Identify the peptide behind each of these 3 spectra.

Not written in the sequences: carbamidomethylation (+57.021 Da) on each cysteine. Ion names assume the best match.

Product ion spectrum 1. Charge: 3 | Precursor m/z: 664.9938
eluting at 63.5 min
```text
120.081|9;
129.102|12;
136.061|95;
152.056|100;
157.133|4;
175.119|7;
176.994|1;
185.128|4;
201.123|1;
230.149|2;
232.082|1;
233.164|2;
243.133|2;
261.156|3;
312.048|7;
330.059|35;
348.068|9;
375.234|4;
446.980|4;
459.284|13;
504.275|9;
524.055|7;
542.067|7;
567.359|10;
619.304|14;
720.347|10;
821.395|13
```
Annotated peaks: 120.081 (immonium F); 175.119 (y1); 375.234 (y3); 504.275 (y4); 619.304 (y5); 720.347 (y6); 821.395 (y7)
Possible peptides:
1. KLFIGGLS[Phospho]FETTDESLR	0.90
Modified residues: phosphorylation on S8 | Molecular formula: C86H138N21O31P | Monoisotopic mass: 1991.9605 Da | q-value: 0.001

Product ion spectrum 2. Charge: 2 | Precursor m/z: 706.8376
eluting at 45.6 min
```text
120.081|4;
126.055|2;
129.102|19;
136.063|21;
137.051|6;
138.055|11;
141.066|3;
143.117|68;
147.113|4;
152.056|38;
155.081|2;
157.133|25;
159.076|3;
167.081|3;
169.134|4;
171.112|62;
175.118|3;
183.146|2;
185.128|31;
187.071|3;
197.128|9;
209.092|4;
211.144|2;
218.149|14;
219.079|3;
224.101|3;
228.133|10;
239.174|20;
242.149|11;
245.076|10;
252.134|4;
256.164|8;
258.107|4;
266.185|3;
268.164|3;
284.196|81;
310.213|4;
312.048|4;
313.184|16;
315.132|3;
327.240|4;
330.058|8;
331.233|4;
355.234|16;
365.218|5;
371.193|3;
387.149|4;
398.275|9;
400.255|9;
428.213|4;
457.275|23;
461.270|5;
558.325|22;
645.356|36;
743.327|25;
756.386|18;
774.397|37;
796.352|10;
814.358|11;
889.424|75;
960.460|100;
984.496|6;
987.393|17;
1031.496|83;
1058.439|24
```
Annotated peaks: 129.102 (y1-H2O); 141.066 (int(TG-H2O)); 143.117 (a2); 147.113 (y1); 157.133 (int(LA-CO)); 159.076 (int(TG)); 171.112 (b2); 185.128 (int(LA)); 187.071 (int(AD)); 218.149 (y2); 245.076 (int(DE)); 256.164 (int(LAA)); 258.107 (int(AAD)); 266.185 (b3-H2O); 284.196 (b3); 327.240 (a4); 331.233 (y3); 355.234 (b4); 371.193 (int(LAAD)); 387.149 (int(AADE)); 400.255 (y4-H3PO4); 457.275 (y5-H3PO4); 558.325 (y6-H3PO4); 645.356 (y7-H3PO4); 743.327 (y7); 774.397 (y8-H3PO4); 889.424 (y9-H3PO4); 960.460 (y10-H3PO4); 987.393 (y9); 1031.496 (y11-H3PO4); 1058.439 (y10)
Possible peptides:
1. GILAADESTGS[Phospho]IAK	0.95
Modified residues: phosphorylation on S11 | Molecular formula: C56H98N15O25P | Monoisotopic mass: 1411.6596 Da | Protein: Fructose-bisphosphate aldolase A (ALDOA, P04075)

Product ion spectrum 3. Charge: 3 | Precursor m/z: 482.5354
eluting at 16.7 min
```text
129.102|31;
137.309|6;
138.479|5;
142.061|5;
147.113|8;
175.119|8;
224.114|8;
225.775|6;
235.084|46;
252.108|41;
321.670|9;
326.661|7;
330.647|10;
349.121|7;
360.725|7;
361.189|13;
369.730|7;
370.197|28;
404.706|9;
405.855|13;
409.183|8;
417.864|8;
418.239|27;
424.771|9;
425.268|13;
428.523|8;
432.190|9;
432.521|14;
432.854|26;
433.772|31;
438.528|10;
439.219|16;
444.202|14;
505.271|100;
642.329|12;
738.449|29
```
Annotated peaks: 175.119 (y1); 224.114 (a2); 235.084 (b2-NH3); 252.108 (b2); 321.670 (y6++); 349.121 (b3-NH3); 361.189 (y7-H2O++); 370.197 (y7++); 404.706 (y8-H3PO4++); 418.239 (y4); 505.271 (y5); 642.329 (y6)
Possible peptides:
1. NHNSSS[Phospho]PHSGVSR	0.90
Modified residues: phosphorylation on S6 | Molecular formula: C53H85N22O24P | Monoisotopic mass: 1444.5845 Da | Protein: Mitogen-activated protein kinase kinase kinase 3 (MAP3K3, Q99759)

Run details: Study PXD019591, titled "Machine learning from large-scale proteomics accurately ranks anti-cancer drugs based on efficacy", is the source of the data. Source organism: Homo sapiens. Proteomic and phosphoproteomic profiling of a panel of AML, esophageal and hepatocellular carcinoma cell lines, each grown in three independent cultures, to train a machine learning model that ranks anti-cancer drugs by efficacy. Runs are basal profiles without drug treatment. The sample: material: cancer cell line. Proteolysis was carried out with trypsin. Spectra were acquired on Q Exactive Plus.